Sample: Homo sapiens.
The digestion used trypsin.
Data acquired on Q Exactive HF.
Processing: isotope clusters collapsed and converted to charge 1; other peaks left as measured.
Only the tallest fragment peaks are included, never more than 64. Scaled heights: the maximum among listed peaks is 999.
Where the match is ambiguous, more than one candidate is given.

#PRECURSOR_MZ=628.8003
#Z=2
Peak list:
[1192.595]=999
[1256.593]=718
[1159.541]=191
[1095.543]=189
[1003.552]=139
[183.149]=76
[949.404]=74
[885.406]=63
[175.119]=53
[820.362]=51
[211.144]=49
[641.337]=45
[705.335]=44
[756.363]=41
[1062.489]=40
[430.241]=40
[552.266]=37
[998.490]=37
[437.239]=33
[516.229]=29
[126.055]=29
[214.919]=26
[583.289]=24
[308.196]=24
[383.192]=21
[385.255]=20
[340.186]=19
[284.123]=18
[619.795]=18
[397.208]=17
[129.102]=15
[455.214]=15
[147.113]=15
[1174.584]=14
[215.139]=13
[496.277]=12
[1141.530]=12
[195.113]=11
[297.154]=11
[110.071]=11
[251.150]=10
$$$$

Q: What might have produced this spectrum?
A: PPLEDGAM(+15.99)PSAR, probability 0.99

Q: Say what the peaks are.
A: 175.119 y1; 195.113 b2; 308.196 b3; 430.241 y4; 437.239 b4; 552.266 b5; 619.795 precursor-H2O²⁺; 641.337 y7-CH4SO; 705.335 y7; 756.363 y8-CH4SO; 820.362 y8; 885.406 y9-CH4SO; 949.404 y9; 998.490 y10-CH4SO; 1062.489 y10; 1095.543 y11-CH4SO; 1141.530 y11-H2O; 1159.541 y11; 1256.593 precursor

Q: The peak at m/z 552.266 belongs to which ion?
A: The ion observed at m/z 552.266 is b5. It represents the first 5 residues (PPLED), charge 1+.

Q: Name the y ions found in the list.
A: y1, y4, y7, y8, y9, y10 and y11.